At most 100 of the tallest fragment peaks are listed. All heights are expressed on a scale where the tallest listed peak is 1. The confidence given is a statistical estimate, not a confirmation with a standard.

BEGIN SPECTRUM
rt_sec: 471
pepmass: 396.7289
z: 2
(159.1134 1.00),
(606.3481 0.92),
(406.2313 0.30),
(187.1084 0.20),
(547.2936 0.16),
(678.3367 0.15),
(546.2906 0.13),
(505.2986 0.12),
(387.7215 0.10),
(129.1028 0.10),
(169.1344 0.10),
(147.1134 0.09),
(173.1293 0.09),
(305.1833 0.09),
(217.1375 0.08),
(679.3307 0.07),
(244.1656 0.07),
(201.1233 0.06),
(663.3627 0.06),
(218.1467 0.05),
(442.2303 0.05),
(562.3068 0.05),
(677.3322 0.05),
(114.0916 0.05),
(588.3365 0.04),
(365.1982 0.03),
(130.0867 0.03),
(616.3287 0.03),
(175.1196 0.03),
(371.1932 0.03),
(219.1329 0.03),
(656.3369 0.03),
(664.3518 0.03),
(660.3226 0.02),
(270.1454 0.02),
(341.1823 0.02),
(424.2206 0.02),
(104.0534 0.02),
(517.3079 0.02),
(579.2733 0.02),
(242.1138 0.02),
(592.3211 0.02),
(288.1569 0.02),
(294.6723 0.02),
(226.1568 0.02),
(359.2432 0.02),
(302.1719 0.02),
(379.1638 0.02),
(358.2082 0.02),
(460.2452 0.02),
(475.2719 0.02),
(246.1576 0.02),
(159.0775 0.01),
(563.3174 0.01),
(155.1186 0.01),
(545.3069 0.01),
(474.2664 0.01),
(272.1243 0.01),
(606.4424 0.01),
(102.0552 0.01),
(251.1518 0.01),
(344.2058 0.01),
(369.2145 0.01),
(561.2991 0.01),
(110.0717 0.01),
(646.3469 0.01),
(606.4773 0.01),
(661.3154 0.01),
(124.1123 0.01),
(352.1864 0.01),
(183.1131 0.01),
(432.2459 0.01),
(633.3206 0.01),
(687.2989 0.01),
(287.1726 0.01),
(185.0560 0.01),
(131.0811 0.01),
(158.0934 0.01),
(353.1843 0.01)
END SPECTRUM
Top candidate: SVTVTSAK (99%)
Formula: C33H61N9O13
Intensity explained: 63%
Bonds covered: 5 of 7
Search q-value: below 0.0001
Source protein: Aspartate aminotransferase (aspC, Q6M080)
Position in protein: 297-304
Neutral mass: 791.443 Da
Order not shown by the fragments: S1-V2, S6-A7
Annotation: 159.1134: a2, 606.3481: y6, 406.2313: y4, 187.1084: b2, 505.2986: y5, 387.7215: precursor-18(2+), 129.1028: y1-18, 147.1134: y1, 305.1833: y3, 201.1233: y2-17, 588.3365: y6-18, 130.0867: y1-17, 270.1454: b3-18, 288.1569: b3, 294.6723: y6-18(2+), 302.1719: internal TVT, 159.0775: internal SA, 344.2058: y7-18(2+), 369.2145: b4-18, 646.3469: b7, 287.1726: y3-18, 131.0811: internal SA-28

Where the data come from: Organisms in this study: Nitratidesulfovibrio vulgaris str. Hildenborough and Methanococcus maripaludis S2. Recorded for this sample: material: whole cells; medium: CCMA medium, anaerobic, 37 °C; time: stationary phase. Proteins were subjected to digestion with trypsin. The instrument was Orbitrap Exploris 480, and the fragmentation method was HCD.